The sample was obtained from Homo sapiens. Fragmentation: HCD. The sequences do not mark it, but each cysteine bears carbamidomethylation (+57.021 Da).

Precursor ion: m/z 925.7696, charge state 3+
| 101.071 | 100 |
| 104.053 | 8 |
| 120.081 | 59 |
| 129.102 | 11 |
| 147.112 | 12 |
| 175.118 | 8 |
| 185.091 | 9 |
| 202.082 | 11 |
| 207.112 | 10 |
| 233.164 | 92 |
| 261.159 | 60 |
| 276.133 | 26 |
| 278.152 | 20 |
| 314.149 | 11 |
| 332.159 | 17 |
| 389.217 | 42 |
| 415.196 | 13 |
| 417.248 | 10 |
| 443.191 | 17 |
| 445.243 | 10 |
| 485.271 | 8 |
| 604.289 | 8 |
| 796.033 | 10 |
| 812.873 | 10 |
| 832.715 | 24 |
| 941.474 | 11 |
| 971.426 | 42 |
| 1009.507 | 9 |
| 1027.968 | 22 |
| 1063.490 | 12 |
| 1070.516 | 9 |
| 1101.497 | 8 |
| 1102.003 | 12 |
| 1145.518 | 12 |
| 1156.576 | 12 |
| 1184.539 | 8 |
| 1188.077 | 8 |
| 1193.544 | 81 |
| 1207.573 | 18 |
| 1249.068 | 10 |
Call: LFQPSFLGMESCGIHETTFNSIMK selected as M+1
Match confidence: 90%
Formula: C123H188N30O37S3; Calculated mass: 2773.2914 Da; Backbone bonds with an ion: 11 of 23; Order taken from the database: L1-F2, P4-S5, G8-E10, S11-I14, T17-I22
Ions assigned: y1 at 147.112, y2 at 278.152, y8 at 941.474, y9 at 1070.516, y10 at 1207.573, y10++ at 604.289, y14++ at 812.873, y17++ at 971.426, y18++ at 1027.968, y19++ at 1101.497, y21++ at 1193.544, y21+++ at 796.033, b2 at 261.159, b3 at 389.217, b22++ at 1249.068, y1-H2O at 129.102, y21-H2O++ at 1184.539, a2 at 233.164, int(PS) at 185.091, int(NS) at 202.082, int(FQ) at 276.133, int(PSF-H2O) at 314.149, int(PSF) at 332.159, int(PSFL) at 445.243, imm(Q) at 101.071, imm(M) at 104.053, imm(F) at 120.081, y19++ iso1 at 1102.003